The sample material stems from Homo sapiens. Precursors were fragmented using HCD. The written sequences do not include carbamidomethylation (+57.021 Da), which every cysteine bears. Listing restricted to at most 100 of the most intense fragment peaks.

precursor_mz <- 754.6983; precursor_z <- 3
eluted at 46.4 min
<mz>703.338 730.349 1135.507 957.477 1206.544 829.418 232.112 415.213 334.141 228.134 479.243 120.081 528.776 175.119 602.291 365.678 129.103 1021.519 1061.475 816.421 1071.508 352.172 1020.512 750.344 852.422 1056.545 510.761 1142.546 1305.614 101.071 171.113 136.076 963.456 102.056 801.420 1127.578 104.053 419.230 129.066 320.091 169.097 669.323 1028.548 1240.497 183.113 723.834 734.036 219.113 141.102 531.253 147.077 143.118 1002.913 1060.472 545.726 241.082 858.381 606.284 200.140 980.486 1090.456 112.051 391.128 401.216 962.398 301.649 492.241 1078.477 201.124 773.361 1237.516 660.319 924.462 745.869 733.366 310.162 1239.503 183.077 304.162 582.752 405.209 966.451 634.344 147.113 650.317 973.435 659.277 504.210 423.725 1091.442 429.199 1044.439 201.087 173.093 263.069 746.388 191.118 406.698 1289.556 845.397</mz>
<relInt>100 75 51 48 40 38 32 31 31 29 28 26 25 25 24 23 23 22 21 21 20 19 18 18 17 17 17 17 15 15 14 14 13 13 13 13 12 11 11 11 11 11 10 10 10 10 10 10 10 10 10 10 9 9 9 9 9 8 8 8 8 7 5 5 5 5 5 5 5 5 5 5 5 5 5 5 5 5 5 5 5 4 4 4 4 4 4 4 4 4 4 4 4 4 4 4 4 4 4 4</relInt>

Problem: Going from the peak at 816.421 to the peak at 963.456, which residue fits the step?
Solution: The gap is 147.035, which matches methionine (M) with oxidation, residue mass 147.035.

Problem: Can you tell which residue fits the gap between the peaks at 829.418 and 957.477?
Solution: A difference of 128.059 is observed; it matches glutamine (Q), residue mass 128.059.

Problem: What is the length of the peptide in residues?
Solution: It has 21 residues.

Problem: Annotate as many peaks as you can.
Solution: 175.119: y1, 304.162: y2, 405.209: y3, 492.241: y4, 606.284: y5, 703.338: y6, 352.172: y6(2+), 816.421: y7, 963.456: y8, 1078.477: y9, 1135.507: y10, 1206.544: y11, 1305.614: y12, 531.253: b5, 602.291: b6, 301.649: b6(2+), 730.349: b7, 365.678: b7(2+), 829.418: b8, 415.213: b8(2+), 957.477: b9, 479.243: b9(2+), 1056.545: b10, 528.776: b10(2+), 1127.578: b11, 650.317: b13(2+), 723.834: b14(2+), 1060.472: y9-18, 1071.508: y10-64, 1142.546: y11-64, 406.698: b8-17(2+), 801.420: a8, 1028.548: a10, 733.366: parent-64(3+), 129.066: GA internal, 143.118: VA-28 internal, 171.113: VA internal, 200.140: QV-28 internal, 228.134: QV internal, 263.069: DM[+15.9949] internal, 320.091: GDM[+15.9949] internal, 391.128: AGDM[+15.9949] internal, 101.071: Q immonium, 102.056: E immonium, 104.053: M immonium

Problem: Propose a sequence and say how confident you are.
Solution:
1. RESTGAQVQVAGDM[+15.9949]LPNSTER (very strong)

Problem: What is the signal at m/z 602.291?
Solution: Identity of m/z 602.291: b6 - the first 6 residues (RESTGA), charge 1+.